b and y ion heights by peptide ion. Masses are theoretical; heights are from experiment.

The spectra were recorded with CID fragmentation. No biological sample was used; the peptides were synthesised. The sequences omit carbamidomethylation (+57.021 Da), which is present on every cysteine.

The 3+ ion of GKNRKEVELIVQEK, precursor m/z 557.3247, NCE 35
1. 186.124 | 4% [b2]
2. 228.638 | 5% [b4 2+]
3. 276.155 | 10% [y2]
4. 292.685 | 16% [b5 2+]
5. 357.206 | 23% [b6 2+]
6. 365.229 | 2% [y6 2+]
7. 404.214 | 10% [y3]
8. 406.741 | 66% [b7 2+]
9. 456.268 | 7% [b4]
10. 471.262 | 69% [b8 2+]
11. 479.284 | 4% [y8 2+]
12. 503.282 | 68% [y4]
13. 527.804 | 85% [b9 2+]
14. 543.806 | 5% [y9 2+]
15. 584.363 | 100% [b5]
16. 607.853 | 4% [y10 2+]
17. 616.366 | 77% [y5]
18. 633.880 | 33% [b11 2+]
19. 685.904 | 4% [y11 2+]
20. 697.909 | 29% [b12 2+]
21. 713.405 | 19% [b6]
22. 729.451 | 70% [y6]
23. 742.925 | 79% [y12 2+]
24. 762.431 | 67% [b13 2+]
25. 812.474 | 9% [b7]
26. 858.493 | 40% [y7]
27. 941.516 | 8% [b8]
28. 957.562 | 17% [y8]
29. 1054.600 | 4% [b9]
30. 1086.604 | 6% [y9]
31. 1167.684 | 3% [b10]
32. 1266.753 | 2% [b11]

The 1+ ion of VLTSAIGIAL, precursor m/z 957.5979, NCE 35
1. 472.277 | 5% [b5]
2. 486.329 | 7% [y5]
3. 557.366 | 3% [y6]
4. 585.361 | 15% [b6]
5. 642.382 | 32% [b7]
6. 644.398 | 2% [y7]
7. 745.445 | 3% [y8]
8. 755.466 | 100% [b8]
9. 826.503 | 88% [b9]
10. 858.529 | 2% [y9]

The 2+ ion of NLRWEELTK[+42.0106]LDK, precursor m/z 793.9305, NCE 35
1. 262.140 | 21% [y2]
2. 375.224 | 31% [y3]
3. 384.235 | 18% [b3]
4. 444.755 | 4% [y7 2+]
5. 471.246 | 1% [b7 2+]
6. 509.277 | 1% [y8 2+]
7. 521.769 | 1% [b8 2+]
8. 545.329 | 42% [y4]
9. 570.315 | 8% [b4]
10. 602.316 | 2% [y9 2+]
11. 606.822 | 13% [b9 2+]
12. 646.377 | 42% [y5]
13. 663.364 | 10% [b10 2+]
14. 680.367 | 11% [y10 2+]
15. 699.357 | 57% [b5]
16. 720.878 | 4% [b11 2+]
17. 736.909 | 7% [y11 2+]
18. 759.461 | 45% [y6]
19. 828.400 | 63% [b6]
20. 888.504 | 37% [y7]
21. 941.484 | 59% [b7]
22. 1017.546 | 13% [y8]
23. 1042.532 | 59% [b8]
24. 1203.626 | 37% [y9]
25. 1212.637 | 88% [b9]
26. 1325.721 | 82% [b10]
27. 1359.727 | 3% [y10]
28. 1440.748 | 100% [b11]

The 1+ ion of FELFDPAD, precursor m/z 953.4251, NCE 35
1. 277.118 | 3% [b2]
2. 302.135 | 14% [y3]
3. 390.202 | 13% [b3]
4. 417.162 | 18% [y4]
5. 537.271 | 5% [b4]
6. 564.230 | 11% [y5]
7. 652.298 | 100% [b5]
8. 677.314 | 19% [y6]
9. 749.350 | 7% [b6]
10. 806.357 | 16% [y7]
11. 820.388 | 60% [b7]

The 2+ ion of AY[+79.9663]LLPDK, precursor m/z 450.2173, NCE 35
1. 147.113 | 3% [y1]
2. 262.140 | 3% [y2]
3. 315.074 | 26% [b2]
4. 359.193 | 100% [y3]
5. 428.158 | 62% [b3]
6. 472.277 | 20% [y4]
7. 541.242 | 49% [b4]
8. 585.361 | 27% [y5]
9. 638.295 | 3% [b5]
10. 753.322 | 2% [b6]
11. 828.390 | 4% [y6]

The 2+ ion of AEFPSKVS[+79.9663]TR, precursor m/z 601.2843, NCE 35
1. 201.087 | 6% [b2]
2. 276.167 | 17% [y2]
3. 348.155 | 7% [b3]
4. 379.184 | 24% [y6 2+]
5. 380.205 | 1% [b7 2+]
6. 427.710 | 26% [y7 2+]
7. 443.165 | 11% [y3]
8. 445.208 | 2% [b4]
9. 501.244 | 100% [y8 2+]
10. 514.228 | 1% [b9 2+]
11. 532.240 | 1% [b5]
12. 542.233 | 9% [y4]
13. 565.766 | 3% [y9 2+]
14. 660.335 | 3% [b6]
15. 670.328 | 2% [y5]
16. 757.360 | 8% [y6]
17. 759.404 | 8% [b7]
18. 854.413 | 37% [y7]
19. 926.402 | 2% [b8]
20. 1001.482 | 2% [y8]

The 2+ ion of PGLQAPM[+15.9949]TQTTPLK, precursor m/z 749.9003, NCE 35
1. 268.166 | 6% [b3]
2. 357.250 | 15% [y3]
3. 396.224 | 13% [b4]
4. 458.297 | 4% [y4]
5. 467.261 | 25% [b5]
6. 468.247 | 3% [y8 2+]
7. 516.773 | 4% [y9 2+]
8. 552.292 | 1% [y10 2+]
9. 559.345 | 5% [y5]
10. 616.321 | 2% [y11 2+]
11. 672.863 | 3% [y12 2+]
12. 687.404 | 3% [y6]
13. 711.349 | 2% [b7]
14. 788.451 | 4% [y7]
15. 812.397 | 1% [b8]
16. 935.487 | 3% [y8]
17. 940.456 | 3% [b9]
18. 1032.539 | 100% [y9]
19. 1041.503 | 3% [b10]
20. 1103.577 | 40% [y10]
21. 1142.551 | 14% [b11]
22. 1231.635 | 7% [y11]
23. 1352.688 | 4% [b13]

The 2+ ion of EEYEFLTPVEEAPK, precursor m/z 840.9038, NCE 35
1. 315.203 | 2% [y3]
2. 422.156 | 3% [b3]
3. 444.245 | 2% [y4]
4. 551.198 | 7% [b4]
5. 573.288 | 5% [y5]
6. 630.330 | 2% [y11 2+]
7. 698.267 | 10% [b5]
8. 711.861 | 11% [y12 2+]
9. 769.409 | 95% [y7]
10. 776.383 | 2% [y13 2+]
11. 811.351 | 38% [b6]
12. 870.457 | 100% [y8]
13. 912.399 | 24% [b7]
14. 983.541 | 37% [y9]
15. 1108.520 | 2% [b9]
16. 1130.609 | 27% [y10]
17. 1237.562 | 1% [b10]
18. 1259.652 | 6% [y11]
19. 1366.605 | 3% [b11]
20. 1422.715 | 2% [y12]
21. 1437.642 | 4% [b12]

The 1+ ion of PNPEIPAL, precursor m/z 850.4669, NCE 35
1. 300.192 | 5% [y3]
2. 413.276 | 3% [y4]
3. 438.198 | 22% [b4]
4. 551.282 | 100% [b5]
5. 639.371 | 22% [y6]
6. 648.335 | 3% [b6]
7. 719.372 | 11% [b7]